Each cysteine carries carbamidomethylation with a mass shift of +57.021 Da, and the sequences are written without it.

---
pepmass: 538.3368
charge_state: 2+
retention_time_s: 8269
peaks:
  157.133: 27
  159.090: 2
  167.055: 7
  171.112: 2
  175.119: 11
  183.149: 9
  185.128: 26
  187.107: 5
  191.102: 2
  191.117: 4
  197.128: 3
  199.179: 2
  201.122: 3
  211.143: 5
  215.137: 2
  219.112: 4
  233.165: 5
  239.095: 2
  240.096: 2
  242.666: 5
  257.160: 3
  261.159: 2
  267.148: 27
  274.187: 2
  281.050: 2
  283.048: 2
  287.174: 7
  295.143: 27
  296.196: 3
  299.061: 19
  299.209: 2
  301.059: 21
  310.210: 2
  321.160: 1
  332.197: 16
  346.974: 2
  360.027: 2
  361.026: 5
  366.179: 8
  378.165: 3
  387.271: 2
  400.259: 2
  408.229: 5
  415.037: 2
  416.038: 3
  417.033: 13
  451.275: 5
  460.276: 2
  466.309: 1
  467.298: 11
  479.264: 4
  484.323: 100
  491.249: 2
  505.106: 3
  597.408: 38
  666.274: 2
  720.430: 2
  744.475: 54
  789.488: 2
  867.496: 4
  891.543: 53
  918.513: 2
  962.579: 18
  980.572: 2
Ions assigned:
175.119: y1 +R
274.187: y2 +V
387.271: y3 +L
484.323: y4 +P
242.666: y4++
597.408: y5 +I
299.209: y5++
744.475: y6 +F
891.543: y7 +F
962.579: y8 +A
185.128: b2 +LA
332.197: b3 +F
479.264: b4 +F
257.160: y2-NH3
467.298: y4-NH3
157.133: a2
183.149: int(IP-CO)
191.117: int(AF-CO)
211.143: int(IP)
219.112: int(AF)
233.165: int(FI-CO)
261.159: int(FI)
267.148: int(FF-CO)
295.143: int(FF)
310.210: int(PLV)
366.179: int(AFF)
408.229: int(FFI)
Rank 1: LAFFIPLVR (prob. 0.99)
PTMs: none | Monoisotopic mass: 1074.6590 Da | Precursor error: +0.1 ppm | Bond coverage: 8 of 8 | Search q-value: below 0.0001 | Protein: NADH-quinone oxidoreductase subunit N 2 (nuoN2, O67391) | Location: 255-263 | Organism: Aquifex aeolicus | Order not shown by the fragments: none

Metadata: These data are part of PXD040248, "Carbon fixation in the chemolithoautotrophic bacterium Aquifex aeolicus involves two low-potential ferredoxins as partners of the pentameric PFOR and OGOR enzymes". Sample origin: Aquifex aeolicus. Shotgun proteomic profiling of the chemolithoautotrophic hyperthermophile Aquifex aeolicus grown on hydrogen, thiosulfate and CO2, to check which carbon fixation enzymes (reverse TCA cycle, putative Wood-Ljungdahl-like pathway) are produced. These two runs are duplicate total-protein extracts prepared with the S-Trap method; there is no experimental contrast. Sample details: strain: VF5; material: cells; medium: SME mineral medium with thiosulfate under H2/CO2; time: late exponential phase; extract: total protein extract (5% SDS), S-Trap digestion. Digested with trypsin. Instrument: Q Exactive (fragmentation by HCD).